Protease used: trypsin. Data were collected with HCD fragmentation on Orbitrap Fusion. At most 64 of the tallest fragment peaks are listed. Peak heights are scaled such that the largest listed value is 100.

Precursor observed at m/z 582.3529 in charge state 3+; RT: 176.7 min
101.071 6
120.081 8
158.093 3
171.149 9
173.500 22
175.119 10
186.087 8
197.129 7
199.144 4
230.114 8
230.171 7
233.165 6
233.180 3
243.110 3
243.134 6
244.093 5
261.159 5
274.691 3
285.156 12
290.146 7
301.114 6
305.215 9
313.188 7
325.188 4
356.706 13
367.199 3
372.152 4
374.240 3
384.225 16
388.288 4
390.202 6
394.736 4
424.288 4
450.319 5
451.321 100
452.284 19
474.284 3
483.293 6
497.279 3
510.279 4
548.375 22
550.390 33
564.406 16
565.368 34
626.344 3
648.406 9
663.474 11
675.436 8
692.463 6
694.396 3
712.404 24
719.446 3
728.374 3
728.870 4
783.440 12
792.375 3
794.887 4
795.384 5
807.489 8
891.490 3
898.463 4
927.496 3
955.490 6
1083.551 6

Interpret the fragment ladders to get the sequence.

Neutral mass 1744.037 Da (precursor m/z 582.3529, 3+).

The y series goes from the C-terminus, and its starting value is water plus a proton (19.018):
y1 451.321: +432.303 = K(+304.21)
y2 564.406: +113.085 = L/I
y3 692.463: +128.057 = Q
y4 807.489: +115.026 = D
Gap from the last y ion to MH+: 937.56 = a gap, not read here

From the N-terminus, the b series, with one proton (1.007) as its origin:
b2 199.144: +198.137 = maybe V + V
b3 313.188: +114.044 = N
b4 384.225: +71.037 = A
b5 483.293: +99.068 = V

The complement of y 807.489 lies 455.27 from b 483.293: a gap, not read here

That gives (198.137 Da)NAV(455.27 Da)DQLK[TMTpro]; these steps do not settle the rest. Read L as L or I.

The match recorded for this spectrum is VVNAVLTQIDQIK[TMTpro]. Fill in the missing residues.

The gap of 198.137 is VV, calculated 198.137.
The gap of 455.27 is LTQI, calculated 455.274.
Whole peptide: calculated 1744.042 Da, measured 1744.037.

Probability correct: 99%
Ions assigned: 101.071 is imm(Q), 171.149 is a2, 199.144 is b2, 285.156 is int VNA, 305.215 is cleaved tag, 313.188 is b3, 367.199 is b4-NH3, 384.225 is b4, 451.321 is y1, 483.293 is b5, 564.406 is y2, 675.436 is y3-NH3, 692.463 is y3, 807.489 is y4